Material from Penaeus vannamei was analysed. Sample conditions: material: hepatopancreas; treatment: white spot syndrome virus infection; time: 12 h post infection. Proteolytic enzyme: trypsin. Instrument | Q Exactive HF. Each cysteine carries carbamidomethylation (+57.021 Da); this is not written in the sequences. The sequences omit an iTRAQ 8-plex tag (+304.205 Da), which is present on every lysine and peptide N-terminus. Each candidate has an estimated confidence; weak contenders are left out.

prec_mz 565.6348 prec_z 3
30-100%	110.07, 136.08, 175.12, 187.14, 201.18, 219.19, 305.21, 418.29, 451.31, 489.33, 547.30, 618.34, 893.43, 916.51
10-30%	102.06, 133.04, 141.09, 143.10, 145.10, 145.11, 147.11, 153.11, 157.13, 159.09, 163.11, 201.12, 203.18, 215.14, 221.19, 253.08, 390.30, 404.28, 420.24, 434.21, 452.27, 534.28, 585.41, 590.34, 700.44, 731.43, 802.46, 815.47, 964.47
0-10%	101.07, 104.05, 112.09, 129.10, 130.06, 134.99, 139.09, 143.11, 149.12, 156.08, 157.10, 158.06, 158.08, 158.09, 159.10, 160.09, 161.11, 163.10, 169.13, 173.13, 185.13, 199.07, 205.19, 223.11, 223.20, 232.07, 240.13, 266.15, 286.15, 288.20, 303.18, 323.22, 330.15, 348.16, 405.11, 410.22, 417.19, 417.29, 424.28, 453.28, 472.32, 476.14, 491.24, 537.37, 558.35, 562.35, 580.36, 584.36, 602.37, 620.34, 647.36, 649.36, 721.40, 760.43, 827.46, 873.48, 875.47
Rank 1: IACEDAIAIMQR
How sure: 0.99
Monoisotopic mass: 1693.8798 Da
Mass error: +1.6 ppm
Cleavages seen: 10 of 11
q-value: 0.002
Protein match: Cystathionine beta-synthase (C7M84_021871, A0A3R7PF73)
Residues: 398-409
Measured neutral mass: 1693.883 Da
Stretches of unproven order: E4-D5
Matched peaks: 175.12 is y1, 303.18 is y2, 434.21 is y3, 547.30 is y4, 618.34 is y5, 731.43 is y6, 802.46 is y7, 418.29 is b1, 489.33 is b2, 649.36 is b3, 893.43 is b5, 964.47 is b6, 158.09 is y1-17, 286.15 is y2-17, 417.19 is y3-17, 390.30 is a1, 405.11 is internal CED, 476.14 is internal ACED, 101.07 is imm Q, 102.06 is imm E, 104.05 is imm M, 112.09 is imm R-17, 133.04 is imm C(cam)